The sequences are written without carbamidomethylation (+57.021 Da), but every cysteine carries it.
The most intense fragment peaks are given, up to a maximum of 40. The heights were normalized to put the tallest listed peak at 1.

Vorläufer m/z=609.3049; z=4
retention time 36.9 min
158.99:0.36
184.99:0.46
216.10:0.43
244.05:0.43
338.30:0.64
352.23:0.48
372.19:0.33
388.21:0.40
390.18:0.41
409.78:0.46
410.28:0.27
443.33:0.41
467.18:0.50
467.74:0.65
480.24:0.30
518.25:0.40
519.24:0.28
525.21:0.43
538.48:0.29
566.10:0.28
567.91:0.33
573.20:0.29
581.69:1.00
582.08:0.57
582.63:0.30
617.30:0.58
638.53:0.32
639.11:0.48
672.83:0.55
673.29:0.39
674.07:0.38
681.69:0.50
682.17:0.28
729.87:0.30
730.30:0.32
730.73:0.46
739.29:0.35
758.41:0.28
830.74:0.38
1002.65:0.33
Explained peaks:
390.18: y3 +NEK
518.25: y4 +K
617.30: y5 +V
730.30: y6 +L
480.24: y8 2+ +ND
566.10: b4
352.23: b5 2+ +H
409.78: b6 2+ +D
467.18: b7 2+ +D
581.69: b9 2+ +DN
638.53: b10 2+ +L
681.69: b11 2+ +S
672.83: y17 3+ or b11-H2O 2+
Putative IDs: {"VRYFHDDDNLSLNDLVKNEK": "99%"}
Modifications: none | Molecular formula: C106H164N30O36 | Theoretical neutral mass: 2433.1925 Da | Precursor mass error: -0.8 ppm | Share of listed intensity explained: 37% | Backbone bonds with an ion: 12 of 19 | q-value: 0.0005 | Species: Homo sapiens

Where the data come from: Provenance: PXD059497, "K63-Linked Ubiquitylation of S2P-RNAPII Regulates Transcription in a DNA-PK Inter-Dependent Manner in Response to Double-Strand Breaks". Organism of origin: Homo sapiens. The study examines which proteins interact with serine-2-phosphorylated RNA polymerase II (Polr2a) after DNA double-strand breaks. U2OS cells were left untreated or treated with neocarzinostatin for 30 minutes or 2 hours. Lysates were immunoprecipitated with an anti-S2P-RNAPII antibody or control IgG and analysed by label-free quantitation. Experimental condition: strain: U2OS; material: cell lysate immunoprecipitate; treatment: neocarzinostatin; time: 30 min; antibody: S2P-RNAPII; extract: immunoprecipitation, on-bead digestion. The protease here was trypsin. The spectra come from Orbitrap Fusion Lumos, and fragmentation was by HCD. Fragments were measured at unit resolution, so match them within 0.5 m/z.